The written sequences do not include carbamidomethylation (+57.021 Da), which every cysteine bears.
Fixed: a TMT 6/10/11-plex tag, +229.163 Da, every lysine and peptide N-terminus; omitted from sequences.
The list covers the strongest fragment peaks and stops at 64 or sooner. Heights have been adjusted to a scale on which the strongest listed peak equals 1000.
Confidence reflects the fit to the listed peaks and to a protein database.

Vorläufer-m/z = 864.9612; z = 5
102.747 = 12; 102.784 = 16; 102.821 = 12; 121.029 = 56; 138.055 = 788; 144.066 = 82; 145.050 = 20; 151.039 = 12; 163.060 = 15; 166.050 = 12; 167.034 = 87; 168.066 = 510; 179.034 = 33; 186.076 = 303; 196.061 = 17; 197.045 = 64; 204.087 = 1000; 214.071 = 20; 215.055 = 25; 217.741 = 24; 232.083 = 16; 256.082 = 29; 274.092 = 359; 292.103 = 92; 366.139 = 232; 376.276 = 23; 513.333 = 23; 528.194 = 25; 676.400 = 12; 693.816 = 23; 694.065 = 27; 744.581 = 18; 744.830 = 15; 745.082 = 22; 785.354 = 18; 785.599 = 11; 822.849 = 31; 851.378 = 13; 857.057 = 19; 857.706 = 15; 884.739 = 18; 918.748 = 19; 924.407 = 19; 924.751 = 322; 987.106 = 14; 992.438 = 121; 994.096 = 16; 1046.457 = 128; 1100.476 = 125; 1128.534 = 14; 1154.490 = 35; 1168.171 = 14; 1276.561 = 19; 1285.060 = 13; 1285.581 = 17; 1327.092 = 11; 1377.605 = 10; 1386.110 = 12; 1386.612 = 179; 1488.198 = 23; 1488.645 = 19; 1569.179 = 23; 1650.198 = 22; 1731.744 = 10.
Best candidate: VEN[Glycan:HexNAc4Hex4NeuAc1]HTDCHCSTCYYHK - probable, 90%
Modified residues: an N-glycan of composition HexNAc4Hex4NeuAc1 on N3
Error: +2.4 ppm
Intensity explained: 86%
Source protein: Glycoprotein hormones alpha chain (Cga, P11962)
Observed mass: 4319.770 Da
Interpreted peaks:
102.747 = 12 none; 102.784 = 16 none; 102.821 = 12 none; 121.029 = 56 none; 138.055 = 788 HexNAc fragment; 144.066 = 82 HexNAc fragment; 145.050 = 20 none; 151.039 = 12 none; 163.060 = 15 none; 166.050 = 12 none; 167.034 = 87 none; 168.066 = 510 HexNAc-2H2O; 179.034 = 33 none; 186.076 = 303 HexNAc-H2O; 196.061 = 17 none; 197.045 = 64 none; 204.087 = 1000 HexNAc; 214.071 = 20 none; 215.055 = 25 none; 217.741 = 24 none; 232.083 = 16 none; 256.082 = 29 none; 274.092 = 359 NeuAc-H2O; 292.103 = 92 NeuAc; 366.139 = 232 HexHexNAc; 376.276 = 23 y1; 513.333 = 23 y2; 528.194 = 25 Hex2HexNAc; 676.400 = 12 y3; 693.816 = 23 Y1(4+); 694.065 = 27 Y1(4+) M+1; 744.581 = 18 Y2(4+); 744.830 = 15 Y2(4+) M+1; 745.082 = 22 Y2(4+) M+2; 785.354 = 18 none; 785.599 = 11 none; 822.849 = 31 y10(2+); 851.378 = 13 none; 857.057 = 19 Y0(3+); 857.706 = 15 none; 884.739 = 18 none; 918.748 = 19 none; 924.407 = 19 none; 924.751 = 322 Y1(3+); 987.106 = 14 none; 992.438 = 121 Y2(3+); 994.096 = 16 none; 1046.457 = 128 Y3(3+); 1100.476 = 125 Y4(3+); 1128.534 = 14 none; 1154.490 = 35 Y5(3+); 1168.171 = 14 none; 1276.561 = 19 none; 1285.060 = 13 Y0(2+); 1285.581 = 17 none; 1327.092 = 11 none; 1377.605 = 10 none; 1386.110 = 12 none; 1386.612 = 179 Y1(2+); 1488.198 = 23 none; 1488.645 = 19 none; 1569.179 = 23 Y3(2+); 1650.198 = 22 Y4(2+); 1731.744 = 10 none.

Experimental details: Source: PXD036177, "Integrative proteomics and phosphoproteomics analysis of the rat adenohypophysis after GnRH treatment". Source species: Rattus norvegicus. Experimental condition: material: adenohypophysis; multiplexed conditions: negative control and GnRH (gonadorelin) treated. Proteins were proteolysed with trypsin. MS/MS on Q Exactive HF, fragmentation by HCD.